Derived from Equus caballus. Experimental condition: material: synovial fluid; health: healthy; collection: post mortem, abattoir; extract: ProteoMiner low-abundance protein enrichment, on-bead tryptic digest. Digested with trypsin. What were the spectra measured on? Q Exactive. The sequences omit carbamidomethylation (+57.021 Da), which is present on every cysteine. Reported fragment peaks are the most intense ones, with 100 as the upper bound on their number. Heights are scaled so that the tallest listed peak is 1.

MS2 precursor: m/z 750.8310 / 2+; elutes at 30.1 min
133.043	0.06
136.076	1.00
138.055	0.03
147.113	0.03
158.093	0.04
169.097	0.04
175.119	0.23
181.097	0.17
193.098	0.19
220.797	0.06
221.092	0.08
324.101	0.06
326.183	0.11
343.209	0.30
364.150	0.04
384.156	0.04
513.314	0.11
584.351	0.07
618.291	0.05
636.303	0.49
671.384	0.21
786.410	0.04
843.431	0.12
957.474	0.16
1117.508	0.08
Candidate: GYYCNGDSAGLPAR (99%)
Molecular formula: C63H93N19O22S
Precursor mass error: +0.7 ppm
Intensity explained: 77%
Backbone bonds with an ion: 10 of 13
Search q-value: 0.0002
Protein match: Ubiquitin-like modifier-activating enzyme ATG7 (ATG7, A0A3Q2LU36)
Protein positions: 102-115
Order taken from the database: G1-Y2, G10-L11, P12-A13
Assigned peaks: 136.076: immonium Y | 343.209: y3+ | 175.119: y1+ | 671.384: y7+ | 193.098: a2+ | 957.474: y10+ | 843.431: y9+ | 513.314: y5+ | 326.183: y3-NH3+ | 1117.508: y11+ | 221.092: b2+ | 584.351: y6+ | 324.101: internal-YC | 133.043: immonium C(cam) | 786.410: y8+ | 169.097: internal-PA | 158.093: y1-NH3+ | 384.156: b3+